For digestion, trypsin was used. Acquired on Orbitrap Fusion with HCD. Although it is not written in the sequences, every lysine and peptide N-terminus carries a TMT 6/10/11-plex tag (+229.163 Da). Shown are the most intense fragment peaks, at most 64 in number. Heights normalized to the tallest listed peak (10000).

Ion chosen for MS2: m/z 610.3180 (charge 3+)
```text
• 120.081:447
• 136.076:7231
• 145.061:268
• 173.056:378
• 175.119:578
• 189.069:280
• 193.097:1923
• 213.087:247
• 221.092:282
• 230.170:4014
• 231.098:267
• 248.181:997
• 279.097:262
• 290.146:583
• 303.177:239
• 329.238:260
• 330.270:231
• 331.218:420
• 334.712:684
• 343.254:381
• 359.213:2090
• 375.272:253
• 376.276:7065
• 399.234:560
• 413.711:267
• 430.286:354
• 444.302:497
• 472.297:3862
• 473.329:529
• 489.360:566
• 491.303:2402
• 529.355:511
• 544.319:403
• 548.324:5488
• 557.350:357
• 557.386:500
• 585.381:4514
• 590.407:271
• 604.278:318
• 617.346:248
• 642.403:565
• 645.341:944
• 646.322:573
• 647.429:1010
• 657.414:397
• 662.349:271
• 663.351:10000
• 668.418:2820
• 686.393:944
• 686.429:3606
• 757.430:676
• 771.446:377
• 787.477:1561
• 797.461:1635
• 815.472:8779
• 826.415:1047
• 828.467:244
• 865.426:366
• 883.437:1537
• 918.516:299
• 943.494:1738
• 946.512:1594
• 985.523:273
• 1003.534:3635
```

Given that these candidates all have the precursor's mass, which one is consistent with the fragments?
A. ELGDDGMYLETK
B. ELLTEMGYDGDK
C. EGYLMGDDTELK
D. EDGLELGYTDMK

ELLTEMGYDGDK, labeled B. How many b and y ions match? 3 for A, 14 for B, 3 for C and 3 for D.

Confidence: very strong, 99%
Ions assigned:
136.076 → imm. Y
145.061 → internal DG-CO
173.056 → internal DG
189.069 → internal MG
193.097 → internal GY-CO
213.087 → internal TE-H2O
221.092 → internal GY
230.170 → whole tag
231.098 → internal TE
279.097 → internal YD
331.218 → a1
359.213 → b1
376.276 → y1
413.711 → y5++
444.302 → a2
472.297 → b2
491.303 → y2
548.324 → y3
557.386 → a3
585.381 → b3
645.341 → y4-H2O
646.322 → y4-NH3
663.351 → y4
668.418 → b4-H2O
686.429 → b4
787.477 → a5
797.461 → b5-H2O
815.472 → b5
826.415 → y5
865.426 → y6-H2O
883.437 → y6
918.516 → a6
946.512 → b6
985.523 → b7-H2O
1003.534 → b7